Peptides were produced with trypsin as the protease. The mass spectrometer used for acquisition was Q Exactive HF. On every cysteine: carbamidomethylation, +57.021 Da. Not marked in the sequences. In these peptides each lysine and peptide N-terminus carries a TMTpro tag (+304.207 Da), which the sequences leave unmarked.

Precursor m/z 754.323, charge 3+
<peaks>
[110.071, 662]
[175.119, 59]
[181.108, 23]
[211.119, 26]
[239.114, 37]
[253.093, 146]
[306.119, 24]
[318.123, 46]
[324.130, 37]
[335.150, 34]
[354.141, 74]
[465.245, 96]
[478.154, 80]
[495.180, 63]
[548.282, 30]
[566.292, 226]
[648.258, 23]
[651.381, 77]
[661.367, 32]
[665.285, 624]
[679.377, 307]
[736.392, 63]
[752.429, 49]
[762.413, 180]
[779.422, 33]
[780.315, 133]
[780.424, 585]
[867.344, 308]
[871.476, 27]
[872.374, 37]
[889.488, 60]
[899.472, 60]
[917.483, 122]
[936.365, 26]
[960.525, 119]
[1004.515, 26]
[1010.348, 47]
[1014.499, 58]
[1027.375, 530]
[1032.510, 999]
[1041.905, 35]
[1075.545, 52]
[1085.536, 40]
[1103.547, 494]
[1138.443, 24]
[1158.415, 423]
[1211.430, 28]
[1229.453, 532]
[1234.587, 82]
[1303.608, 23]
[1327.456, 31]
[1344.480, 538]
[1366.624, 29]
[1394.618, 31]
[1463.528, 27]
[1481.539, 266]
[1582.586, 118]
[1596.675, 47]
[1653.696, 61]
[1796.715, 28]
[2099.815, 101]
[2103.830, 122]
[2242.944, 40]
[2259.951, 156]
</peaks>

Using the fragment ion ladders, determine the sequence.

A precursor at m/z 754.323 with charge 3+ means a neutral mass of 2259.947 Da.

y series from the C-terminal end, starting value H2O + H+ (19.018):
y1 175.119: +156.101 = R
y2 335.150: +160.031 = C(+57.02)
y3 495.180: +160.030 = C(+57.02)
y5 665.285: +170.105 = a gap, perhaps A + V, or G + L/I
y6 780.315: +115.030 = D
y7 867.344: +87.029 = S
y8 1027.375: +160.031 = C(+57.02)
y9 1158.415: +131.040 = M
y10 1229.453: +71.038 = A
y11 1344.480: +115.027 = D
y12 1481.539: +137.059 = H
y13 1582.586: +101.047 = T
y15 1796.715: +214.129 = a gap, perhaps L/I + T
Mass difference, last y ion to MH+: 464.24 = C(+57.02) with the terminal +304.21

Start at 1.007 (a proton) and follow the b series from the N-terminus:
b1 465.245: +464.238 = C(+57.02) with the terminal +304.21
b2 566.292: +101.047 = T
b3 679.377: +113.085 = L/I
b4 780.424: +101.047 = T
b5 917.483: +137.059 = H
b6 1032.510: +115.027 = D
b7 1103.547: +71.037 = A
b8 1234.587: +131.040 = M
b9 1394.618: +160.031 = C(+57.02)
b11 1596.675: +202.057 = a gap, perhaps D + S
b12 1653.696: +57.021 = G

Across the two ladders, b 1653.696 to the complement of y 495.180: 113.09 = L/I

The assignment is CTLTHDAMCSDGLCCR, and calculation gives its mass as 2259.949 Da. The mass differences alone cannot distinguish L from I.

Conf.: confident, 99%
Explained peaks: [(175.119, "y_1"), (335.150, "y_2"), (495.180, "y_3"), (665.285, "y_5"), (780.315, "y_6"), (867.344, "y_7"), (1027.375, "y_8"), (1158.415, "y_9"), (1229.453, "y_10"), (1344.480, "y_11"), (1481.539, "y_12"), (1582.586, "y_13"), (1796.715, "y_15"), (465.245, "b_1"), (566.292, "b_2"), (679.377, "b_3"), (780.424, "b_4"), (917.483, "b_5"), (1032.510, "b_6"), (1103.547, "b_7"), (1234.587, "b_8"), (1394.618, "b_9"), (1596.675, "b_11"), (1653.696, "b_12"), (318.123, "y_2-17"), (478.154, "y_3-17"), (648.258, "y_5-17"), (1010.348, "y_8-17"), (1327.456, "y_11-17"), (1463.528, "y_12-18"), (548.282, "b_2-18"), (661.367, "b_3-18"), (762.413, "b_4-18"), (899.472, "b_5-18"), (1014.499, "b_6-18"), (1085.536, "b_7-18"), (651.381, "a_3"), (752.429, "a_4"), (889.488, "a_5"), (1004.515, "a_6"), (1075.545, "a_7"), (1366.624, "a_9"), (211.119, "int. TH-28"), (239.114, "int. TH"), (253.093, "int. HD"), (324.130, "int. HDA"), (354.141, "int. THD"), (110.071, "imm. H")]